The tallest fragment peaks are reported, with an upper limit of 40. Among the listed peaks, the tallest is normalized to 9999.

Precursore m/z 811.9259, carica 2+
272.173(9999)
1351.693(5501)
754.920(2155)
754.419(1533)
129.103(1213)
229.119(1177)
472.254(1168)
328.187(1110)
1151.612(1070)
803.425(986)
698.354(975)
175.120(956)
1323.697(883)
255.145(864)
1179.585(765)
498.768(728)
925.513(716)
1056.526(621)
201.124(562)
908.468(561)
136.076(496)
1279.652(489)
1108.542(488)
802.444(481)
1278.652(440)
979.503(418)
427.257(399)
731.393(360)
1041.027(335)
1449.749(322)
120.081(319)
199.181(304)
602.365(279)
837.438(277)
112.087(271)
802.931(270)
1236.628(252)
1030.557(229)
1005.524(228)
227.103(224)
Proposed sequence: DLVVAEAARPEAEPR
Confidence: 90%
Modifications: none
Formula: C69H115N21O24
Mass error: -3.2 ppm
Share of listed intensity explained: 86%
Bond coverage: 9 of 14
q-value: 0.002
From protein: Phosphoglycerate kinase (pgk, A0A1M6C497)
Neutral mass: 1621.837 Da
Termini: one end was not made by the enzyme
Peak annotations: 175.120 is y1; 272.173 is y2; 472.254 is y4; 698.354 is y6; 498.768 is y9(2+); 754.419 is y14(2+); 229.119 is b2; 328.187 is b3; 427.257 is b4; 925.513 is b9; 1151.612 is b11; 1351.693 is b13; 255.145 is y2-NH3; 908.468 is y8-NH3; 979.503 is y9-NH3; 1108.542 is y10-NH3; 1179.585 is y11-NH3; 1278.652 is y12-NH3; 201.124 is a2; 1323.697 is a13; 802.931 is precursor-H2O(2+); 803.425 is precursor-NH3(2+); 227.103 is internal PE; 112.087 is R-NH3 immonium; 754.920 is y14(2+) M+1; 1279.652 is y12-NH3 M+1

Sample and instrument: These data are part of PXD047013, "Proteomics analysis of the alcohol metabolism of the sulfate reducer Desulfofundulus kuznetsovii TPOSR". Organism of origin: Desulfofundulus sp. TPOSR. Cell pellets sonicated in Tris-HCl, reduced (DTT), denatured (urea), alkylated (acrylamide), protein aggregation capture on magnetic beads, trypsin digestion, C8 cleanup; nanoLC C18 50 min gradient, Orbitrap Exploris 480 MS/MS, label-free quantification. Sample details: strain: TPOSR (DSM 110707); genome: GCF_011393055.1; material: cells; treatment: lactate (20 mM) as electron donor; time: mid-exponential phase. Proteins were digested with trypsin. Instrument: Orbitrap Exploris 480 (fragmentation by HCD).